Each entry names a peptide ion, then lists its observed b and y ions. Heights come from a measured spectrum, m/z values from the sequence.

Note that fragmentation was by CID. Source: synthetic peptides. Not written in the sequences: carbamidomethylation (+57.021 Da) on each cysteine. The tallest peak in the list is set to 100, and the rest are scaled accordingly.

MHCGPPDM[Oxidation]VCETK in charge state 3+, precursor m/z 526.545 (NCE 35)
147.113; 1 y1
189.105; 1 y3^2
215.072; 1 b3^2
248.160; 24 y2
269.107; 23 b2
269.121; 23 y4^2
292.109; 20 b5^2
318.655; 8 y5^2
340.636; 20 b6^2
377.203; 14 y3
392.172; 33 y6^2
398.149; 46 b7^2
429.137; 9 b3
449.686; 3 y7^2
471.667; 80 b8^2
486.159; 32 b4
498.212; 68 y8^2
521.201; 2 b9^2
537.234; 100 y4
546.739; 29 y9^2
575.249; 17 y10^2
583.212; 27 b5
601.216; 15 b10^2
636.302; 66 y5
655.265; 21 y11^2
665.738; 52 b11^2
680.264; 3 b6
716.262; 22 b12^2
723.794; 10 y12^2
783.338; 35 y6
795.291; 21 b7
898.365; 19 y7
942.327; 9 b8
995.417; 19 y8
1041.395; 2 b9
1092.470; 1 y9
1201.426; 1 b10

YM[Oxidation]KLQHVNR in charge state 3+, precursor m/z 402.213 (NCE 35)
145.085; 1 y2^2
175.119; 4 y1
220.104; 1 b3^2
263.148; 16 y4^2
276.646; 1 b4^2
289.162; 14 y2
311.106; 9 b2
327.178; 5 y5^2
340.675; 1 b5^2
383.720; 45 y6^2
388.230; 36 y3
409.205; 5 b6^2
439.201; 13 b3
447.767; 100 y7^2
458.739; 9 b7^2
515.761; 3 b8^2
521.285; 31 y8^2
525.289; 21 y4
552.285; 2 b4
653.348; 6 y5
680.344; 1 b5
766.432; 5 y6
817.403; 1 b6
894.527; 1 y7
916.471; 1 b7
1041.562; 1 y8

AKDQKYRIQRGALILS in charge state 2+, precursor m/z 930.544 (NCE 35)
315.166; 1 b3
332.218; 1 y3
429.264; 1 y8^2
443.225; 1 b4
445.302; 1 y4
502.288; 1 b8^2
516.339; 1 y5
566.317; 1 b9^2
571.320; 2 b5
573.361; 1 y6
644.368; 4 b10^2
645.388; 3 y11^2
672.878; 2 b11^2
708.397; 2 b12^2
709.436; 4 y12^2
729.462; 5 y7
734.383; 5 b6
764.939; 29 b13^2
773.465; 100 y13^2
821.481; 9 b14^2
830.978; 11 y14^2
857.520; 3 y8
878.023; 21 b15^2
890.484; 4 b7
970.604; 4 y9
1003.568; 1 b8
1126.705; 2 y10
1131.627; 3 b9
1287.728; 1 b10
1289.769; 1 y11
1417.864; 1 y12
1528.871; 1 b13

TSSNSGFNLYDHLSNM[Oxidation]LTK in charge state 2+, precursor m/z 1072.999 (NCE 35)
361.245; 4 y3
390.162; 4 b4
477.194; 5 b5
508.280; 13 y4
534.215; 2 b6
619.298; 6 y10^2
622.323; 25 y5
681.284; 5 b7
709.355; 38 y6
718.826; 2 b13^2
762.342; 5 b14^2
795.327; 23 b8
806.395; 12 y13^2
819.363; 11 b15^2
822.439; 26 y7
834.906; 25 y14^2
878.422; 11 y15^2
892.881; 19 b16^2
908.411; 21 b9
935.444; 30 y16^2
949.423; 17 b17^2
959.498; 61 y8
978.960; 38 y17^2
999.947; 18 b18^2
1074.525; 3 y9
1186.501; 19 b11
1237.588; 100 y10
1323.560; 36 b12
1350.672; 39 y11
1436.644; 58 b13
1464.715; 33 y12
1523.676; 21 b14
1611.784; 12 y13
1637.719; 14 b15
1668.805; 13 y14
1755.837; 8 y15
1784.754; 7 b16
1897.839; 8 b17
1998.886; 1 b18

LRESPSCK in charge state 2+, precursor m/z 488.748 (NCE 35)
147.113; 24 y1
246.118; 16 y4^2
270.192; 20 b2
292.164; 8 b5^2
307.143; 54 y2
335.680; 38 b6^2
354.155; 12 y6^2
394.175; 23 y3
399.235; 46 b3
432.206; 25 y7^2
486.267; 3 b4
578.260; 71 y5
583.320; 27 b5
670.352; 100 b6
707.303; 25 y6
830.383; 83 b7

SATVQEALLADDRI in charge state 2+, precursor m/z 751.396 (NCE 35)
260.124; 1 b3
288.203; 5 y2
359.193; 4 b4
403.230; 16 y3
408.235; 1 y7^2
487.251; 4 b5
508.275; 1 y9^2
518.257; 61 y4
572.304; 6 y10^2
589.294; 100 y5
616.294; 7 b6
621.838; 4 y11^2
672.362; 8 y12^2
685.849; 83 b13^2
687.331; 14 b7
702.378; 66 y6
800.415; 18 b8
815.462; 29 y7
886.499; 23 y8
913.499; 33 b9
984.536; 27 b10
1015.542; 23 y9
1099.563; 7 b11
1143.600; 30 y10
1214.590; 3 b12
1242.669; 3 y11
1343.717; 1 y12
1370.691; 1 b13

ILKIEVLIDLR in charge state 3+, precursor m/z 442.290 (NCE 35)
175.119; 4 y1
178.139; 1 b3^2
202.119; 1 y3^2
227.175; 14 b2
258.661; 28 y4^2
288.203; 56 y2
299.202; 2 b5^2
315.203; 33 y5^2
348.736; 19 b6^2
355.270; 6 b3
364.737; 4 y6^2
403.230; 70 y3
405.278; 69 b7^2
429.258; 1 y7^2
461.820; 11 b8^2
468.354; 3 b4
485.800; 1 y8^2
516.314; 100 y4
519.334; 36 b9^2
549.848; 62 y9^2
597.397; 8 b5
606.390; 37 y10^2
629.398; 20 y5
696.465; 56 b6
728.466; 1 y6
809.549; 32 b7
857.509; 1 y7
922.634; 1 b8
970.593; 1 y8
1037.661; 1 b9

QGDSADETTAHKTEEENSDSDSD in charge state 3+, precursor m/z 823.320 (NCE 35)
301.114; 2 b3
336.104; 14 y3
423.136; 20 y4
459.183; 18 b5
538.163; 4 y5
557.226; 46 b11^2
574.210; 12 b6
621.273; 9 b12^2
625.195; 38 y6
678.258; 9 y12^2
703.253; 8 b7
736.318; 22 b14^2
739.238; 68 y7
746.787; 41 y13^2
782.306; 72 y14^2
868.280; 21 y8
883.353; 100 y16^2
965.898; 33 b18^2
997.323; 51 y9
1023.412; 20 b19^2
1040.907; 35 y19^2
1066.928; 32 b20^2
1084.423; 90 y20^2
1113.444; 10 b11
1124.441; 29 b21^2
1126.365; 5 y10
1141.936; 90 y21^2
1167.958; 3 b22^2
1170.447; 49 y22^2
1227.413; 42 y11
1241.539; 3 b12
1355.508; 39 y12
1492.567; 4 y13
1664.652; 6 y15

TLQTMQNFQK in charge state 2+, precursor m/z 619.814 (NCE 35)
215.139; 9 b2
275.171; 6 y2
332.674; 1 y5^2
343.198; 9 b3
398.195; 7 y6^2
422.240; 11 y3
444.245; 8 b4
512.748; 100 y8^2
536.283; 28 y4
569.290; 5 y9^2
575.286; 17 b5
664.341; 38 y5
703.344; 8 b6
795.382; 26 y6
817.387; 5 b7
896.429; 62 y7
964.456; 6 b8
1024.488; 37 y8
1092.514; 12 b9
1137.572; 1 y9

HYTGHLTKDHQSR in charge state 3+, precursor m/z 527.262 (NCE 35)
175.119; 2 y1
230.103; 2 b4^2
262.151; 6 y2
264.138; 7 y4^2
298.632; 9 b5^2
301.130; 30 b2
321.651; 1 y5^2
355.174; 2 b6^2
385.699; 6 y6^2
390.210; 4 y3
402.177; 2 b3
405.698; 13 b7^2
436.223; 15 y7^2
459.199; 10 b4
469.746; 18 b8^2
527.259; 10 b9^2
527.268; 10 y4
589.805; 8 y10^2
595.789; 6 b10^2
596.258; 15 b5
640.329; 100 y11^2
642.295; 22 y5
659.818; 7 b11^2
709.342; 10 b6
721.860; 100 y12^2
770.390; 9 y6
810.389; 5 b7
871.438; 9 y7
938.484; 2 b8
984.522; 4 y8
1053.511; 2 b9

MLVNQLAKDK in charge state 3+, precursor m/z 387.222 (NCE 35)
131.574; 1 y2^2
147.113; 11 y1
195.621; 1 y3^2
231.140; 2 y4^2
245.132; 100 b2
262.140; 5 y2
344.200; 12 b3
351.711; 4 y6^2
390.235; 2 y3
408.732; 68 y7^2
449.763; 26 b8^2
458.243; 12 b4
458.267; 12 y8^2
461.272; 26 y4
507.276; 21 b9^2
574.356; 8 y5
586.302; 12 b5
699.386; 1 b6
702.414; 3 y6
770.423; 3 b7
816.457; 3 y7
898.518; 1 b8
915.526; 1 y8